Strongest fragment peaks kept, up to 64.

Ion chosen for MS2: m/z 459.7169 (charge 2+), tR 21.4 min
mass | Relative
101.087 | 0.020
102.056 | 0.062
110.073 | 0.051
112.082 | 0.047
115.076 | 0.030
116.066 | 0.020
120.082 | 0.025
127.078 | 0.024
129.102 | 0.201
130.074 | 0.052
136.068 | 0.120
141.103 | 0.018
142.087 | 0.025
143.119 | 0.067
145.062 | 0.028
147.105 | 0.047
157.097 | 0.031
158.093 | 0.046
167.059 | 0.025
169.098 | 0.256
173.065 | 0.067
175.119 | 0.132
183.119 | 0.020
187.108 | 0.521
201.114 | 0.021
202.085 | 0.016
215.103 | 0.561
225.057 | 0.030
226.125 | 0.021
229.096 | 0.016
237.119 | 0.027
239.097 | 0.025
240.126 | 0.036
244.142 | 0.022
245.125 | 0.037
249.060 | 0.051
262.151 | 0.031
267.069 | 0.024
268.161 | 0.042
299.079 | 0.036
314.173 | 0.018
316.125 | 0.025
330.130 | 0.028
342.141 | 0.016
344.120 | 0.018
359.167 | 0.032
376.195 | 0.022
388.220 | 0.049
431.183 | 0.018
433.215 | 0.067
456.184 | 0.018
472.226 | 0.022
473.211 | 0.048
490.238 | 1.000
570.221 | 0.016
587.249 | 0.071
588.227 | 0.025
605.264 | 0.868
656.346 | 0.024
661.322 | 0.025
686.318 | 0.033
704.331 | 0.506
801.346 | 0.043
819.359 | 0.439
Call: VDVDGGNSR
Estimated probability: 0.99
PTMs: none
Chemical formula: C35H59N13O16
Calculated mass: 917.4203 Da
Precursor error: -1.1 ppm
Bond coverage: 8 of 8
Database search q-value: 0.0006
Source protein: Ras-related protein Rab7 (KY290_003250, A0ABQ7WSD5)
Position in protein: 127-135
Marked peaks: y1-NH3 158.093, y1 175.119, a2 187.108, b2 215.103, int(GGN) 229.096, y2-H2O 244.142, y2-NH3 245.125, y2 262.151, b3 314.173, int(GGNS) 316.125, int(DVD) 330.130, int(DGGN) 344.120, y3-NH3 359.167, y3 376.195, y4 433.215, y5-H2O 472.226, y5-NH3 473.211, y5 490.238, y6-H2O 587.249, y6 605.264, y7-H2O 686.318, y7 704.331, y8-H2O 801.346, y8 819.359

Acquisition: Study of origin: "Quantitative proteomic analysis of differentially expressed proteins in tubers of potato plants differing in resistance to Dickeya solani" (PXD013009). Origin (species): Solanum tuberosum. The study compares tuber proteomes of potato cultivars and diploid Solanum hybrid clones that are highly resistant or susceptible to the soft-rot bacterium Dickeya solani. Tubers were wounded and inoculated with bacteria, mock-inoculated with water, or left intact, and sampled 8 hours later for label-free proteomics. Recorded for this sample: material: tuber tissue. Protease for the digest: trypsin. The data come from Q Exactive.